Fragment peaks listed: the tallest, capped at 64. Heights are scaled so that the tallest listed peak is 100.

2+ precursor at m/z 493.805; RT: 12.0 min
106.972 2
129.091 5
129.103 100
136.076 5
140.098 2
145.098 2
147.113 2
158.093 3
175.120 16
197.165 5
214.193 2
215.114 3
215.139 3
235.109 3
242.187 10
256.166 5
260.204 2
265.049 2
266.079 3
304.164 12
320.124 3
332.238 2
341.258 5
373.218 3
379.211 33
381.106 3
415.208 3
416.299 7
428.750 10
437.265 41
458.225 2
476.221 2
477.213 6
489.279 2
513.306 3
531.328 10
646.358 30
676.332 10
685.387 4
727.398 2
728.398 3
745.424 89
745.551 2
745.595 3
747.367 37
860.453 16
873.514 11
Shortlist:
1. IKVDDLKR 99%
PTMs: none; Elemental formula: C43H79N13O13; Theoretical neutral mass: 985.5920 Da; Share of listed intensity explained: 46%; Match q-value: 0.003; Source protein: Clp protease ClpC (C3Y92_06035, A0A4P6HI48); Location: 159-166; Neutral mass: 985.595 Da; Stretches of unproven order: L6-K7
Assigned peaks:
106.972 2 ?
129.091 5 ?
129.103 100 ?
136.076 5 ?
140.098 2 ?
145.098 2 ?
147.113 2 ?
158.093 3 y_1-NH3
175.120 16 y_1
197.165 5 ?
214.193 2 a_2
215.114 3 ?
215.139 3 ?
235.109 3 ?
242.187 10 b_2
256.166 5 ?
260.204 2 ?
265.049 2 ?
266.079 3 ?
304.164 12 ?
320.124 3 ?
332.238 2 ?
341.258 5 b_3
373.218 3 y_6(2+)
379.211 33 ?
381.106 3 ?
415.208 3 ?
416.299 7 y_3
428.750 10 y_7-NH3(2+)
437.265 41 y_7(2+)
458.225 2 internal KVDD
476.221 2 ?
477.213 6 ?
489.279 2 ?
513.306 3 ?
531.328 10 y_4
646.358 30 y_5
676.332 10 ?
685.387 4 ?
727.398 2 ?
728.398 3 y_6-NH3
745.424 89 y_6
745.551 2 ?
745.595 3 ?
747.367 37 ?
860.453 16 ?
873.514 11 y_7
Likely co-fragmented peptide: KIAGLSDER [z=2] - 304.164 (y_2); 676.332 (y_6); 685.387 (b_7); 747.367 (y_7); 860.453 (y_8)

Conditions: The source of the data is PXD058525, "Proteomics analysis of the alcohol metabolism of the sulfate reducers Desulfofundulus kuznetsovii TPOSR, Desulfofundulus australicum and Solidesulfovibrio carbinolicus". Conditions of this sample: material: cells; genotype: wild type; treatment: electron donor: methanol; dose: 20 mM; medium: sulfate basal medium with cobalt and vitamin B12; time: mid-exponential phase. The peptides result from digestion with trypsin. MS instrument: Orbitrap Exploris 480 | fragmentation: HCD.